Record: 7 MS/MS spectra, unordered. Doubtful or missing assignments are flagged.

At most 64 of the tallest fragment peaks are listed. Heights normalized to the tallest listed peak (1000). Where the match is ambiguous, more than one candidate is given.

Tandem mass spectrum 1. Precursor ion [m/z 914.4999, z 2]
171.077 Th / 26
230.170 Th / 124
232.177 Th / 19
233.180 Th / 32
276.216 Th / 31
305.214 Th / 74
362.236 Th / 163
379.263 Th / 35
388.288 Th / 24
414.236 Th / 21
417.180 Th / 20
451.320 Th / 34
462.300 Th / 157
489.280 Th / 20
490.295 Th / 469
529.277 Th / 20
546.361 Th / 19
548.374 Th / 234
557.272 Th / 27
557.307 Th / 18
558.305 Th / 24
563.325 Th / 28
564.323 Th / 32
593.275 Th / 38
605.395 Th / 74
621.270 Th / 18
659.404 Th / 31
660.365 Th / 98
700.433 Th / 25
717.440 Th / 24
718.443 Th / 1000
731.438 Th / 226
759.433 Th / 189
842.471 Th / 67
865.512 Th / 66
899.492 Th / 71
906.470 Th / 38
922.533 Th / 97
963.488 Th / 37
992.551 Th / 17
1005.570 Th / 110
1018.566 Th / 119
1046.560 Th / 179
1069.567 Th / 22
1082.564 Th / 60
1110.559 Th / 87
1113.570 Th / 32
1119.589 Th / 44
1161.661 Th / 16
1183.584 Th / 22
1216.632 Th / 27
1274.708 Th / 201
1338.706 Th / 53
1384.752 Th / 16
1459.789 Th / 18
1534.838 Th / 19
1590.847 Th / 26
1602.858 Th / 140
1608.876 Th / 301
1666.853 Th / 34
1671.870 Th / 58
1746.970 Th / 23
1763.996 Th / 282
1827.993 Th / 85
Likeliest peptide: [TMTpro]-GQP[Oxidation]GVM[Oxidation]GFP[Oxidation]GPK[TMTpro]
Assignment confidence: 0.75
Neutral mass: 1826.985 Da
Assignments: 718.443: y4, 490.295: b2, 548.374: y2, 731.438: a5, 1274.708: y10-CH4SO, 759.433: b5, 1046.560: b8-CH4SO, 362.236: b1, 462.300: a2, 1005.570: y7-CH4SO, 660.365: b4, 922.533: y6, 1110.559: b8, 1827.993: precursor, 305.214: tag ion, 605.395: y3, 899.492: b7-CH4SO, 842.471: b6-CH4SO, 865.512: y5, 1082.564: a8, 1338.706: y10, 906.470: b6, 963.488: b7, 451.320: y1, 1216.632: b10-CH4SO, 171.077: internal P[Oxidation]G, 700.433: y4-H2O, 1069.567: y7, 417.180: internal P[Oxidation]GVM[Oxidation], 621.270: internal P[Oxidation]GVM[Oxidation]GF, 1161.661: y9-CH4SO

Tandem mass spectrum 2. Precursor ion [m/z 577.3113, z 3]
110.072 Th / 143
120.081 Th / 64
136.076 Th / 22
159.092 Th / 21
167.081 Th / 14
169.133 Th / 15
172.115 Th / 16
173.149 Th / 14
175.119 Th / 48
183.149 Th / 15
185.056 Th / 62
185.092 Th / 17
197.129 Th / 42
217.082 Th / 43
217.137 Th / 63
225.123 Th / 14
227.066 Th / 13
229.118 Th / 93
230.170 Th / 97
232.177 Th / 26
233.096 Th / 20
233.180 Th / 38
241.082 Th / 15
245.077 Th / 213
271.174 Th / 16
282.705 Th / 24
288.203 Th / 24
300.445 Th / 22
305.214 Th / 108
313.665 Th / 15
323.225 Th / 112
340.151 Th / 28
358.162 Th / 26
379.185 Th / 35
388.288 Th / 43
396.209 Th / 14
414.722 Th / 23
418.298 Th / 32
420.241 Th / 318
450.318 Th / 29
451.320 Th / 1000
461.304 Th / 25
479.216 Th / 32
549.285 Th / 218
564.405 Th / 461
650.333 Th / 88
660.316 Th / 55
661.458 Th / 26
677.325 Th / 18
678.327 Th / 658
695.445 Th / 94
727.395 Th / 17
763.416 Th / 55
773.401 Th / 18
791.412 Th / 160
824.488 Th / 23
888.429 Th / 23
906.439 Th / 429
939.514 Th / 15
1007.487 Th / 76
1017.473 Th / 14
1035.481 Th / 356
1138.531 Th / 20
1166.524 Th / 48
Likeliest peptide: [TMTpro]-N[Deamidated]EEIDEMIK[TMTpro]
Assignment confidence: 0.99
Modified residues: a TMTpro tag on the N-terminus, deamidation on N1 and a TMTpro tag on K9
Calculated monoisotopic mass: 1728.9101 Da
Explained intensity: 79%
Protein: Myosin regulatory light chain 2, ventricular/cardiac muscle isoform (MYL2, P10916)
Neutral mass: 1728.912 Da
Assignments: 451.320: y1, 678.327: b3, 564.405: y2, 906.439: b5, 1035.481: b6, 420.241: b1, 549.285: b2, 245.077: internal DE, 791.412: b4, 305.214: tag ion, 695.445: y3, 229.118: internal ID, 650.333: a3, 1007.487: a6, 660.316: b3-H2O, 763.416: a4, 1166.524: b7, 217.082: internal DE-CO, 340.151: internal EID-H2O, 358.162: internal EID, 282.705: y2(2+), 888.429: b5-H2O, 824.488: y4, 1138.531: a7, 773.401: b4-H2O, 939.514: y5, 1017.473: b6-H2O, 227.066: internal DE-H2O

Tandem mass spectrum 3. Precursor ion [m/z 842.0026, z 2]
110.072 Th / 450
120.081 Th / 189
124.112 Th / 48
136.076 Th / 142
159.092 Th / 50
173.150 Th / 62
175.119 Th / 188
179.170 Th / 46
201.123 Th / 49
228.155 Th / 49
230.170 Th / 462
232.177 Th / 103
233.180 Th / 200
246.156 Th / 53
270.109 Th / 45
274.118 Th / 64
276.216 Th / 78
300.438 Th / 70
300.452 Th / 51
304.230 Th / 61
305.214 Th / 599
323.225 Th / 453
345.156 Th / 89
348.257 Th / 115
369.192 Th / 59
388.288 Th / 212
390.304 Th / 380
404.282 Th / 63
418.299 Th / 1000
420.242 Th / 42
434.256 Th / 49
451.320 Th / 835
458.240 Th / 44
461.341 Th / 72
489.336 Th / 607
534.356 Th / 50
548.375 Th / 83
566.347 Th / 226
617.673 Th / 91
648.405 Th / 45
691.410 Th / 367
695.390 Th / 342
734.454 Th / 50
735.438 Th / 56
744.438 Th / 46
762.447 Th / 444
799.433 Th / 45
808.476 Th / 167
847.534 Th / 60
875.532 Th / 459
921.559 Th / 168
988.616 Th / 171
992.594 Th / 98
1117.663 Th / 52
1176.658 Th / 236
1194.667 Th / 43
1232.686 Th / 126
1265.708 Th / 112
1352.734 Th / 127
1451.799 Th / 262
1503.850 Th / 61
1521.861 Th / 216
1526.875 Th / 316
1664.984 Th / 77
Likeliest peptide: [TMTpro]-LAW[Oxidation]ALIEDK[TMTpro]
Assignment confidence: 0.90
Modified residues: a TMTpro tag on the N-terminus, oxidation on W3 and a TMTpro tag on K9
Calculated monoisotopic mass: 1681.9900 Da
Explained intensity: 59%
Protein: Titin (TTN, Q8WZ42)
Neutral mass: 1681.991 Da
Assignments: 418.299: b1, 451.320: y1, 489.336: b2, 305.214: tag ion, 875.532: b5, 762.447: b4, 390.304: a1, 691.410: b3, 695.390: y3, 1176.658: y7-H2O, 566.347: y2, 988.616: b6, 921.559: y5, 808.476: y4, 1232.686: b8, 1265.708: y8, 992.594: y6, 345.156: internal AW[Oxidation]A, 461.341: a2, 274.118: internal AW[Oxidation], 847.534: a5, 1117.663: b7, 159.092: imm W, 734.454: a4, 744.438: b4-H2O, 458.240: internal AW[Oxidation]AL, 1194.667: y7

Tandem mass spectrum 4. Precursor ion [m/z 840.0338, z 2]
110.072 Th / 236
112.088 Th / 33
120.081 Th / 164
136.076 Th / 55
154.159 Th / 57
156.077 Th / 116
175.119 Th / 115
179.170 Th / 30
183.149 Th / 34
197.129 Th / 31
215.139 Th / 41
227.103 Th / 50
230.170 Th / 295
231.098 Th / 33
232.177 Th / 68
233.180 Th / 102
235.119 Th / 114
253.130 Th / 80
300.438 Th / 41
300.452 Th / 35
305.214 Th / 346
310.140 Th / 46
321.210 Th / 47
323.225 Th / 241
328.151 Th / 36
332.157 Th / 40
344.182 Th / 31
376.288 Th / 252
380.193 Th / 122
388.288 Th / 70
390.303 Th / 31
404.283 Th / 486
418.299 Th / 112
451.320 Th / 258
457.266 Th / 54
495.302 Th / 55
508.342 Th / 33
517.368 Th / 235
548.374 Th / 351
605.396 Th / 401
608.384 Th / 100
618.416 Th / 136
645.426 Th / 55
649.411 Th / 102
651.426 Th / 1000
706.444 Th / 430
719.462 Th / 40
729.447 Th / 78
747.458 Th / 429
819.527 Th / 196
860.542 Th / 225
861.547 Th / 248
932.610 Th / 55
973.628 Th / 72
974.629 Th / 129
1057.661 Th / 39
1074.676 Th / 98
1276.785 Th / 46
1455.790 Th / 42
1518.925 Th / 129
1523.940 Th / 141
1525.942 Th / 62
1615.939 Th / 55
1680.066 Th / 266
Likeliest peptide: [TMTpro]-VLTQ[Deamidated]LITGPK[TMTpro]
Assignment confidence: 0.99
Modified residues: a TMTpro tag on the N-terminus, deamidation on Q4 and a TMTpro tag on K10
Calculated monoisotopic mass: 1678.0526 Da
Explained intensity: 49%
Protein: Delta-sarcoglycan (SGCD, Q92629)
Neutral mass: 1678.053 Da
Assignments: 404.283: b1, 706.444: y4, 747.458: b4, 605.396: y3, 548.374: y2, 305.214: tag ion, 451.320: y1, 376.288: a1, 861.547: b5 isotope, 517.368: b2, 860.542: b5, 819.527: y5, 618.416: b3, 1074.676: b7, 729.447: b4-H2O, 973.628: b6, 932.610: y6, 457.266: internal LTQ[Deamidated]L, 215.139: internal LT, 719.462: a4, 231.098: internal TQ[Deamidated], 344.182: internal LTQ[Deamidated], 197.129: internal LT-H2O

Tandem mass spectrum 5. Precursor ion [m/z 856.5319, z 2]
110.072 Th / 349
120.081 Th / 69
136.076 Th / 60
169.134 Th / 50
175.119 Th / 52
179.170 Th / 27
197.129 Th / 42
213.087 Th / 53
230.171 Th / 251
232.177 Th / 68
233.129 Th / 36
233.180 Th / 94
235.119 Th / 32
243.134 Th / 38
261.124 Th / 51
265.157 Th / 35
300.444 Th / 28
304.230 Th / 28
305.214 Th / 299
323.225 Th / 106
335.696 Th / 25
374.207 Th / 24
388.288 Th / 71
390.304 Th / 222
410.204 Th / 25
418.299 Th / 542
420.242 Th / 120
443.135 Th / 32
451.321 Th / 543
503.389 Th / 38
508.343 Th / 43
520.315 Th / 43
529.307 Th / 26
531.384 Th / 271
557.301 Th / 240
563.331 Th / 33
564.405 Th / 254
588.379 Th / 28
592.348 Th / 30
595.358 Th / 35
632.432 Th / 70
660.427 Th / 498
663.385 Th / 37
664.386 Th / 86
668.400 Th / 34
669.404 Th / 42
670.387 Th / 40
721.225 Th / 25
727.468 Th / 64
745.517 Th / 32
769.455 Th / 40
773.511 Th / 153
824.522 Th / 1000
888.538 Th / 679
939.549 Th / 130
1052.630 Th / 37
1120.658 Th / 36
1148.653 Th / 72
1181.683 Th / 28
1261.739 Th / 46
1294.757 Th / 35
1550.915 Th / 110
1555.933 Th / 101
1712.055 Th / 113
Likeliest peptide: [TMTpro]-LLEIDPYLK[TMTpro]
Assignment confidence: 0.99
Modified residues: a TMTpro tag on the N-terminus and a TMTpro tag on K9
Calculated monoisotopic mass: 1711.0417 Da
Explained intensity: 68%
Protein: 1,4-alpha-glucan-branching enzyme (GBE1, Q04446)
Neutral mass: 1711.049 Da
Assignments: 824.522: y4, 888.538: b5, 451.321: y1, 418.299: b1, 660.427: b3, 305.214: tag ion, 531.384: b2, 564.405: y2, 390.304: a1, 773.511: b4, 939.549: y5, 1712.055: precursor, 1148.653: b7, 632.432: a3, 727.468: y3, 136.076: imm Y, 213.087: internal DP, 261.124: internal PY, 1261.739: b8, 503.389: a2, 243.134: internal LE, 1052.630: y6, 233.129: internal PY-CO, 1120.658: a7, 1294.757: y8, 745.517: a4, 1181.683: y7, 374.207: internal PYL

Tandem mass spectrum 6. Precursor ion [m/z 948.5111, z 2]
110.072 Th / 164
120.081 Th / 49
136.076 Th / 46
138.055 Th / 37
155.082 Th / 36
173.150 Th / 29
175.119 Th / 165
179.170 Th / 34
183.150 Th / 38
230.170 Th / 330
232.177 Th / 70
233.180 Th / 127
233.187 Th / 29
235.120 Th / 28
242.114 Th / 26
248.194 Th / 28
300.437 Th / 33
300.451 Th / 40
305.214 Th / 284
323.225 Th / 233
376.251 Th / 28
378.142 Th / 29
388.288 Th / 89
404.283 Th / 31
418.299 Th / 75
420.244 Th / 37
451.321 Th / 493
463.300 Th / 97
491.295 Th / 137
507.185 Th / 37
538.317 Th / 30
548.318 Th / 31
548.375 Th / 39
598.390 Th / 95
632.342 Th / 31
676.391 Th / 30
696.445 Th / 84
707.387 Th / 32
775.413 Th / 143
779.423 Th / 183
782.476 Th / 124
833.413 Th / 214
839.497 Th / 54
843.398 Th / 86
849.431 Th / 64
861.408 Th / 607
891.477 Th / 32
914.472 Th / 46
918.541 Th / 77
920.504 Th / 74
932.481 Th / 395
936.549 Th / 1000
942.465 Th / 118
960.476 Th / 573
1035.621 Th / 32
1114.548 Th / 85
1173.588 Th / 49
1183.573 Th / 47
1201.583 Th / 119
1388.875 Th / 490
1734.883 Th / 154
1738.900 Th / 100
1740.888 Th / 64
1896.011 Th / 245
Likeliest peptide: [TMTpro]-WGD[Dehydrated]ESVPGSPFK[TMTpro]
Assignment confidence: 0.40
Not ruled out: [TMTpro]-WGDE[Dehydrated]SVPGSPFK[TMTpro] (confidence 0.30); [TMTpro]-WGDES[Dehydrated]VPGSPFK[TMTpro] (confidence 0.20)
Positional isomers that this scan does not fully resolve.
Protein: Filamin-C (FLNC, Q14315)
Neutral mass: 1895.008 Da
Assignments for the first candidate: 936.549: y6, 861.408: b5, 960.476: b6, 451.321: y1, 932.481: a6, 305.214: tag ion, 1896.011: precursor, 833.413: a5, 491.295: b1, 782.476: y4, 1201.583: b9, 942.465: b6-H2O, 463.300: a1, 598.390: y2, 843.398: b5-H2O, 1114.548: b8, 918.541: y6-H2O, 839.497: y5, 1173.588: a9, 120.081: imm F, 1183.573: b9-H2O, 155.082: internal PG, 1035.621: y7, 548.318: b2, 242.114: internal PGS

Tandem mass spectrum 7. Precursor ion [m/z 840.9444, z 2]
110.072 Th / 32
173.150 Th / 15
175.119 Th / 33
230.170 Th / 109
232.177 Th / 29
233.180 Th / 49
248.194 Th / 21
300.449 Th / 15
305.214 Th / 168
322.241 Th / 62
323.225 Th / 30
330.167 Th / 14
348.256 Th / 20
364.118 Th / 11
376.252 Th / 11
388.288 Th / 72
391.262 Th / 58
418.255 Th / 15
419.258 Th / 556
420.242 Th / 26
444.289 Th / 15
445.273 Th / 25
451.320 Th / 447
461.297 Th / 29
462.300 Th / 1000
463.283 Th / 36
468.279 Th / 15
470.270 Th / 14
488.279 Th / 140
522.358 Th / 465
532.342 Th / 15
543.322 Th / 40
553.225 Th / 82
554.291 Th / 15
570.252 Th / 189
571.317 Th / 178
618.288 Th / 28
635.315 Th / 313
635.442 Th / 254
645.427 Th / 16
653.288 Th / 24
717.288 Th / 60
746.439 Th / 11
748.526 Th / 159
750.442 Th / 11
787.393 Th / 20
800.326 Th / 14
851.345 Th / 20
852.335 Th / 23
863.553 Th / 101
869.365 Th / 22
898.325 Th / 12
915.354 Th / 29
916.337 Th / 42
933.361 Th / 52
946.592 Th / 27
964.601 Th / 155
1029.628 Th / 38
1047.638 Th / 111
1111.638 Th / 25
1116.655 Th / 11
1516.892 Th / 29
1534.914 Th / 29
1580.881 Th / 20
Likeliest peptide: [TMTpro]-NC[Trioxidation]M[Oxidation]TDLLAK[TMTpro]
Assignment confidence: 0.90
Modified residues: a TMTpro tag on the N-terminus, trioxidation on C2, oxidation on M3 and a TMTpro tag on K9
Calculated monoisotopic mass: 1679.8719 Da
Explained intensity: 54%
Protein: Receptor expression-enhancing protein 5 (REEP5, Q00765)
Neutral mass: 1679.874 Da
Assignments: 419.258: b1, 522.358: y2, 451.320: y1, 635.442: y3, 570.252: b2, 305.214: tag ion, 748.526: y4, 964.601: y6, 1047.638: y7-CH4SO, 863.553: y5, 553.225: b2-NH3, 717.288: b3, 391.262: a1, 933.361: b5, 916.337: b5-NH3, 915.354: b5-H2O, 946.592: y6-H2O, 1111.638: y7, 653.288: b3-CH4SO, 869.365: b5-CH4SO, 330.167: internal TDL, 800.326: b4-H2O, 364.118: internal M[Oxidation]TD

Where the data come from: Species sampled: Homo sapiens. The study seeks molecular signatures of myocardial recovery (reverse remodeling) after left ventricular assist device support in heart failure. Paired pre- and post-LVAD myocardial samples from responders and non-responders, plus non-failing control hearts, were profiled by RNA-seq and TMT proteomics and phosphoproteomics, with follow-up in rodent cardiomyocytes and engineered heart tissues. Enzyme used for proteolysis: trypsin. The instrument in this experiment was Q Exactive HF-X. Note that fragments of known charge are reported as if singly charged.